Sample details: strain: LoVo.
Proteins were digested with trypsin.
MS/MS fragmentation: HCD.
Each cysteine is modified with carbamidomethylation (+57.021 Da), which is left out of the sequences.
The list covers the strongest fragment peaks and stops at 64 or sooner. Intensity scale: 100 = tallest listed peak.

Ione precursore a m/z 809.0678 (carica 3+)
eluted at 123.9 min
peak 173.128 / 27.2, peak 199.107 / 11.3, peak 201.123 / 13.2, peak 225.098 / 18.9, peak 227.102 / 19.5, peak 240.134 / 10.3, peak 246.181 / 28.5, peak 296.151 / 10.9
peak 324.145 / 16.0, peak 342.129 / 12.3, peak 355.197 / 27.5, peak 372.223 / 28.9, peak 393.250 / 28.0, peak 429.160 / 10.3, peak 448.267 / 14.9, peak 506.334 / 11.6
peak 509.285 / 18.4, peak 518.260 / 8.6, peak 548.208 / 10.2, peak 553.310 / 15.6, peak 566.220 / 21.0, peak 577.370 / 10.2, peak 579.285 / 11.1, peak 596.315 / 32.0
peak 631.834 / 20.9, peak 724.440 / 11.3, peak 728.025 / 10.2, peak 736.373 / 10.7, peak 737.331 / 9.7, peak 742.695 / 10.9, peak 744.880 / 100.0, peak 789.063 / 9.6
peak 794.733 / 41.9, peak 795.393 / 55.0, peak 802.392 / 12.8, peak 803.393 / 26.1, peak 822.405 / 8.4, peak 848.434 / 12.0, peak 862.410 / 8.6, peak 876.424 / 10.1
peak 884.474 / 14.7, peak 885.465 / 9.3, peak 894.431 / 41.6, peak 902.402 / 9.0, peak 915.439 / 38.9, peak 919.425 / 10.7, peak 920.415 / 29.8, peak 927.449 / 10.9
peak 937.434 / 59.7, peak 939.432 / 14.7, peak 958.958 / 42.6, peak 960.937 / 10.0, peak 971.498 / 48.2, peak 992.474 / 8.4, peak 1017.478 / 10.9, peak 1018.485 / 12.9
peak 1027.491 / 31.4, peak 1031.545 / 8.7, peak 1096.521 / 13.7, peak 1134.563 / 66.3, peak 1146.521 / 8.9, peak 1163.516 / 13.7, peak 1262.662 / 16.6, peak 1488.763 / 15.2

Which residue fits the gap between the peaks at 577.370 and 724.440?
Subtraction gives 147.070, which matches the residue mass of phenylalanine (F) (147.068).

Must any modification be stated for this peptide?
Yes. Modification(s): carbamylation on the N-terminus.

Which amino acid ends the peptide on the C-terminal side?
The residue is lysine (K).

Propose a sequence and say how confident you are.
(+43.01)-SLKHSPEDPEKYSCFALFVK - firm

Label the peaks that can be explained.
199.107 [int. PE-CO], 225.098 [int. HS], 227.102 [int. PE], 246.181 [y2], 342.129 [int. PED], 355.197 [b3-NH3], 372.223 [b3], 393.250 [y3], 429.160 [int. SPED], 506.334 [y4], 509.285 [b4], 518.260 [int. PEKY], 577.370 [y5], 579.285 [b5-NH3], 596.315 [b5], 631.834 [y10^2+], 724.440 [y6], 728.025 [y18^3+], 736.373 [y12-NH3^2+], 744.880 [y12^2+], 802.392 [y13^2+], 803.393 [parent-NH3^3+], 822.405 [b7], 884.474 [y7], 915.439 [y15^2+], 919.425 [b8-H2O], 920.415 [b8-NH3], 937.434 [b8], 958.958 [y16^2+], 971.498 [y8], 1017.478 [b9-NH3], 1018.485 [y17-H2O^2+], 1027.491 [y17^2+], 1134.563 [y9], 1146.521 [b10-NH3], 1163.516 [b10], 1262.662 [y10], 1488.763 [y12]